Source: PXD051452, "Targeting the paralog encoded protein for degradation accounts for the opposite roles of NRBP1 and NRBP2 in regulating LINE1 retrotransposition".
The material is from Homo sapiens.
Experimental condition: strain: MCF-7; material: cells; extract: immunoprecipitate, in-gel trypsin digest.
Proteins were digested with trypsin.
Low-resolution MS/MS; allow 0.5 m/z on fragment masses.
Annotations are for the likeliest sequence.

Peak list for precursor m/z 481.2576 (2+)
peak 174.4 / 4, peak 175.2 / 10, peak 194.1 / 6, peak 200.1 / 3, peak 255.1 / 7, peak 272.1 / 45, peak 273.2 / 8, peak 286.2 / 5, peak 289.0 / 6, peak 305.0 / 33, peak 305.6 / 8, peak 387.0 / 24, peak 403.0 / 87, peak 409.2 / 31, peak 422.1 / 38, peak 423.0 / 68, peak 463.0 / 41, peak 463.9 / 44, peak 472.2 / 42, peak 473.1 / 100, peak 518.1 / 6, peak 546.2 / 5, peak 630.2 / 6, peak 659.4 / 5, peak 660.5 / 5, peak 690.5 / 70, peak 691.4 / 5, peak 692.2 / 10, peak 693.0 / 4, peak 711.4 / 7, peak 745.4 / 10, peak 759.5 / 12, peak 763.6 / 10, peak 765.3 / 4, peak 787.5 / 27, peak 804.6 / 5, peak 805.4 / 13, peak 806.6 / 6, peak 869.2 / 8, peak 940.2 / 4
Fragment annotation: 175.2 = y1, 690.5 = y5, 805.4 = y6, 272.1 = b2, 409.2 = b3, 546.2 = b4, 659.4 = b5, 787.5 = b6, 286.2 = y2-NH3, 255.1 = b2-NH3, 759.5 = a6, 472.2 = parent-H2O++, 691.4 = y5 M+1, 806.6 = y6 M+1
Putative IDs:
1) RDHHIQR - 98%
PTMs: none
Error: +0.5 ppm
Share of listed intensity explained: 34%
Bond coverage: 6 of 6
Organism: Homo sapiens
Residues whose order the peaks leave open: none